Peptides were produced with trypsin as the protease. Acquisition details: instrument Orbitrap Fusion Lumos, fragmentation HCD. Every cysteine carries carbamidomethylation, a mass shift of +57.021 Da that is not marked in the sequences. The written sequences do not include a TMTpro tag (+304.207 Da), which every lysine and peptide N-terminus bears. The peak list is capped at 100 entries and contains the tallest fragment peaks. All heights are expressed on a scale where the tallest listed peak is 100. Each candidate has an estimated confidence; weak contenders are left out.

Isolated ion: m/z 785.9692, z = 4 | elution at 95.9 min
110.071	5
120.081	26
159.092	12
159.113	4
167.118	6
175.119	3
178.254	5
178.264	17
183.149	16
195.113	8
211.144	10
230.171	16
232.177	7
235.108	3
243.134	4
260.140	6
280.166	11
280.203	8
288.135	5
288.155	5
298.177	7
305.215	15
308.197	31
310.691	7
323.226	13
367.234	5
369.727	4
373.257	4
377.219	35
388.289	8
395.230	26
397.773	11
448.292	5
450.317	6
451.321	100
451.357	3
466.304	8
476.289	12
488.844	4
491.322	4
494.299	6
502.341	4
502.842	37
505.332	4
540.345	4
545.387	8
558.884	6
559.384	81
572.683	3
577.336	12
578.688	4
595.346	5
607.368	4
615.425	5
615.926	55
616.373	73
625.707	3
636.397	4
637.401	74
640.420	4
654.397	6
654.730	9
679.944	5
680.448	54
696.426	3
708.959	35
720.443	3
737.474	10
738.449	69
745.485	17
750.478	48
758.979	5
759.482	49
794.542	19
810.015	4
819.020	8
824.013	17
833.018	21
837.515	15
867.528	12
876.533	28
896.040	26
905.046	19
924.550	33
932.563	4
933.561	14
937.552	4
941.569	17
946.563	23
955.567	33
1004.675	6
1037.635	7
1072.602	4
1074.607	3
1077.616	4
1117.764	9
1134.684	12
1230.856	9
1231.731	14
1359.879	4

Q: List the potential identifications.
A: GKPLILEGTFSGTPPISVTWK
Confidence: 99%

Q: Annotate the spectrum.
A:
- y1, 451.321
- y2, 637.401
- y3, 738.449
- y3^2, 369.727
- y4, 837.515
- y5, 924.550
- y6, 1037.635
- y7, 1134.684
- y8, 1231.731
- y8^2, 616.373
- b2, 794.542
- b2^2, 397.773
- b4, 1004.675
- b4^2, 502.842
- b5, 1117.764
- b5^2, 559.384
- b6, 1230.856
- b6^2, 615.926
- b7, 1359.879
- b7^2, 680.448
- b8^2, 708.959
- b9^2, 759.482
- b10^2, 833.018
- b11^2, 876.533
- b12^2, 905.046
- b13^2, 955.567
- y2-NH3^2, 310.691
- y3-H2O, 720.443
- y8-H2O^2, 607.368
- b9-H2O^2, 750.478
- b10-H2O^2, 824.013
- b11-H2O^2, 867.528
- b12-H2O^2, 896.040
- b13-H2O^2, 946.563
- int. PP-CO, 167.118
- int. PL-CO, 183.149
- int. PP, 195.113
- int. PL, 211.144
- int. FS, 235.108
- int. LE, 243.134
- int. TW-CO, 260.140
- int. PIS-H2O, 280.166
- int. TW, 288.135
- int. SVT, 288.155
- int. PIS, 298.177
- int. PPI, 308.197
- int. PPIS, 395.230
- int. PPISV, 494.299
- int. PPISVT, 595.346
- imm. F, 120.081
- imm. W, 159.092
- intact tag, 305.215

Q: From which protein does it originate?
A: Titin (Ttn, A2ASS6), residues 8770 to 8790.

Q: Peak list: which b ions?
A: b2, b4, b5, b6, b7, b8, b9, b10, b11, b12 and b13.

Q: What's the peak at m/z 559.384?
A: m/z 559.384 = b5^2; the first 5 residues (GKPLI), charge 2+.

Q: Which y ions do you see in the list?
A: y1, y2, y3, y4, y5, y6, y7 and y8.